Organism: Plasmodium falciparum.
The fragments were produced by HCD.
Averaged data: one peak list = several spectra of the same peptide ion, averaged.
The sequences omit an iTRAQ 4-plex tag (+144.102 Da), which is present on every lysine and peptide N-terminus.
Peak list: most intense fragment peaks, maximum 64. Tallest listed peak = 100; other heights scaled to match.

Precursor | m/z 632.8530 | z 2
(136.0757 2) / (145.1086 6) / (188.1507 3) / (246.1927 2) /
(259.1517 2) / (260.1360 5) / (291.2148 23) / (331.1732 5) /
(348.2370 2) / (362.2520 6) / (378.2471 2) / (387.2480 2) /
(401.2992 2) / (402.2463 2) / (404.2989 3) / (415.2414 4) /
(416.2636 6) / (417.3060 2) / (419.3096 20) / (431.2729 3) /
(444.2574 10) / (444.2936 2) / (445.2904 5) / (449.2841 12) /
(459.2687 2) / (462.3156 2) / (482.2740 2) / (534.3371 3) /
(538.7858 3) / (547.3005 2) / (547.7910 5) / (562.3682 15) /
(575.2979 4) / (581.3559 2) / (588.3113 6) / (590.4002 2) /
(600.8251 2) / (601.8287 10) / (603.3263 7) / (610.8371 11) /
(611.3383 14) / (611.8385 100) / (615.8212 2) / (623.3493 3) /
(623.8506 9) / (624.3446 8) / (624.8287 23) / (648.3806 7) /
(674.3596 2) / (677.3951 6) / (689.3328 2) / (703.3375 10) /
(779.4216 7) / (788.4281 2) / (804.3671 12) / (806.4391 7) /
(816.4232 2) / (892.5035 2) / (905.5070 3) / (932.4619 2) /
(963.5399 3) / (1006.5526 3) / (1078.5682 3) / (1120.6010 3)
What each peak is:
291.2148: y1 +K
362.2520: y2 +A
449.2841: y3 +S
562.3682: y4 +I
677.3951: y5 +D
806.4391: y6 +E
905.5070: y7 +V
1006.5526: y8 +T
259.1517: b1 +N
459.2687: b3 +TV
588.3113: b4 +E
703.3375: b5 +D
816.4232: b6 +I
788.4281: y6-H2O
431.2729: a3
623.8506: prec-H2O++
624.3446: prec-NH3++
145.1086: intact tag
Proposed peptide: NTVEDISAK
Confidence: near certain
Monoisotopic mass: 1263.6914 Da
Matched intensity: 28%